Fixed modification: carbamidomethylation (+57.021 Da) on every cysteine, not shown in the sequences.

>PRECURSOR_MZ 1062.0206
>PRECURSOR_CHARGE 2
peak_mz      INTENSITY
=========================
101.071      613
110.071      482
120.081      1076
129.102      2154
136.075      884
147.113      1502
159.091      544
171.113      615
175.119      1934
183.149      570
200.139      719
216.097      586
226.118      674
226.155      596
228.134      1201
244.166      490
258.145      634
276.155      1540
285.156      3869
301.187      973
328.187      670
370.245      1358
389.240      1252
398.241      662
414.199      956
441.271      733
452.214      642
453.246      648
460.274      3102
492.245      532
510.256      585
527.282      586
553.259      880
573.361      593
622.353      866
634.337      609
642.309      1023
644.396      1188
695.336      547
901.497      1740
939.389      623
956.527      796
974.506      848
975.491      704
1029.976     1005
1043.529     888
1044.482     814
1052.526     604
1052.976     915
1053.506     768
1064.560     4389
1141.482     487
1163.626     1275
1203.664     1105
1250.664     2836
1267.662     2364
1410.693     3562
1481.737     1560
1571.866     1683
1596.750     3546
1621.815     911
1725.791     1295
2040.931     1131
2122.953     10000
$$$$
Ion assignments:
101.07 → imm Q
129.10 → y(1)-H2O+
136.08 → imm Y
147.11 → y(1)+
171.11 → b(2)+
200.14 → internal-NL-CO
228.13 → internal-NL
258.15 → y(2)-H2O+
276.16 → y(2)+
285.16 → b(3)+
370.25 → a(4)+
389.24 → y(3)+
398.24 → b(4)+
414.20 → internal-GNLE
460.27 → y(4)+
510.26 → b(5)-NH3+
527.28 → b(5)+
573.36 → y(5)+
642.31 → b(6)+
644.40 → y(6)+
695.34 → b(7)-H2O+
901.50 → y(8)+
1053.51 → parent-NH3++
1064.56 → y(9)+
1163.63 → y(10)+
1250.66 → y(11)+
1410.69 → y(12)+
1481.74 → y(13)+
1596.75 → y(14)+
1725.79 → y(15)+
Sequence: LGNLEDACSVYEQAIAIEK, confident
Mods: only the fixed ones
Elemental formula: C91H147N23O33S
Theoretical neutral mass: 2122.0252 Da
Precursor mass error: +0.7 ppm
Bond coverage: 16 of 18
Neutral mass: 2122.027 Da
Order not fixed by the main ion series: L1-G2, E12-Q13

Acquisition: The sample analysed here came from Nicotiana benthamiana. Experimental condition: material: leaf nuclear fractions and isolated Cajal bodies; extract: fluorescence-activated sorted nuclei and particles, crosslink reversed; method: label-free, Orbitrap Exploris 480, top20 HCD; pooled peak list. Digestion: trypsin. The peak lists were processed by MaxQuant, which moves fragments of known charge to their 1+ m/z.